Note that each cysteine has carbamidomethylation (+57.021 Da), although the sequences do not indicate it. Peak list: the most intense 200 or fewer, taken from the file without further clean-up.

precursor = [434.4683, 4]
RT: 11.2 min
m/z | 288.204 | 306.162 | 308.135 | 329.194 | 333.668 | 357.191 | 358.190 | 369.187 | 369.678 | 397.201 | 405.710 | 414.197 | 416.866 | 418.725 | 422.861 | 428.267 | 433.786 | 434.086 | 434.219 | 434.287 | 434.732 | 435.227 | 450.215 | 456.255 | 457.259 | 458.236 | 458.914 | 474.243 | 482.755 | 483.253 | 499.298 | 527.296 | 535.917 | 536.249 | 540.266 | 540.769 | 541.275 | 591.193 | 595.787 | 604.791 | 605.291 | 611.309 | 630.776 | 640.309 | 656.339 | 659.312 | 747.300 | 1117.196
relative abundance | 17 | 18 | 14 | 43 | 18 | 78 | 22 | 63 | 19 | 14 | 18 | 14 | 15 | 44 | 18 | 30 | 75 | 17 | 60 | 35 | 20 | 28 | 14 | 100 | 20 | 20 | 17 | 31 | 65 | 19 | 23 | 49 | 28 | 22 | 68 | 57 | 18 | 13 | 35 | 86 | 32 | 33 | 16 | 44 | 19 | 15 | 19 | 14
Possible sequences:
  RAEVAEDQVAYRDGR [very high]
Mods: none | Elemental formula: C71H115N25O26 | Theoretical neutral mass: 1733.8445 Da | Bonds covered: 8 of 14 | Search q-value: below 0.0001 | Protein match: Non-ribosomal peptide synthase/polyketide synthase (MXAN_4299, Q1D4E9) | Protein positions: 2544-2558 | Precursor neutral mass: 1733.844 Da | Residues the ladder does not order: R1-E3, Y11-R15
Fragment assignments: 329.194 is a3, 333.668 is y5++, 357.191 is b3, 369.187 is y6++, 414.197 is DQVA internal, 418.725 is y7++, 450.215 is b8++, 456.255 is b4, 457.259 is b4 M+1, 474.243 is y8-NH3++, 482.755 is y8++, 483.253 is y8++ M+1, 499.298 is a5, 527.296 is b5, 540.266 is y9++, 540.769 is y9++ M+1, 541.275 is y9++ M+2, 595.787 is y10-H2O++, 604.791 is y10++, 605.291 is y10++ M+1, 640.309 is y11++, 656.339 is b6

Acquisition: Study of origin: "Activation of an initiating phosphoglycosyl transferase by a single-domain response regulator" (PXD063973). The origin of the sample is Myxococcus xanthus DK 1622. Recorded for this sample: strain: DK1622 background; material: cells. The protease here was trypsin. Spectra were acquired by HCD fragmentation; the instrument was Orbitrap Exploris 480.